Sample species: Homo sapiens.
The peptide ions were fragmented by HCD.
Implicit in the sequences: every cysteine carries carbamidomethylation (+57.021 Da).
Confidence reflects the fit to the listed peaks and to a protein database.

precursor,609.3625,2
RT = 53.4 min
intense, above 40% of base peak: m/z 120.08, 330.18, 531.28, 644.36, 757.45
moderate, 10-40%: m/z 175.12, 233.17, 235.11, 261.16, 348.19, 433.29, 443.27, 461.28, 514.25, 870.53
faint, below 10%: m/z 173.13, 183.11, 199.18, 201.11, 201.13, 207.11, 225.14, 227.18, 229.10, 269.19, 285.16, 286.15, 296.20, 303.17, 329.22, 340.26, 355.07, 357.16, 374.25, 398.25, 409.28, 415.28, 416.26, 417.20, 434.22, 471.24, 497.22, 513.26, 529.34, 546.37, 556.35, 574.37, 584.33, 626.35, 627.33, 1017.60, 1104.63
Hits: {"ISFLILPMQR": "likely, 75%", "LSFLILPMQR": "long shot, 25%"}
Measured neutral mass: 1216.710 Da
Peak labels, assuming the first: F immonium at 120.08, a2 at 173.13, y1 at 175.12, b2-H2O at 183.11, int LI-CO at 199.18, int PM-CO at 201.11, b2 at 201.13, int SF-CO at 207.11, int LI at 227.18, int PM at 229.10, int FL-CO at 233.17, int SF at 235.11, int FL at 261.16, y2-NH3 at 286.15, b3-H2O at 330.18, int LIL at 340.26, b3 at 348.19, int PMQ at 357.16, int FLI at 374.25, y3-NH3 at 417.20, a4 at 433.29, y3 at 434.22, b4-H2O at 443.27, b4 at 461.28, y4-H2O at 513.26, y4-NH3 at 514.25, y4 at 531.28, a5 at 546.37, b5-H2O at 556.35, b5 at 574.37, y5-NH3 at 627.33, y5 at 644.36, y6 at 757.45, y7 at 870.53, y8 at 1017.60, y9 at 1104.63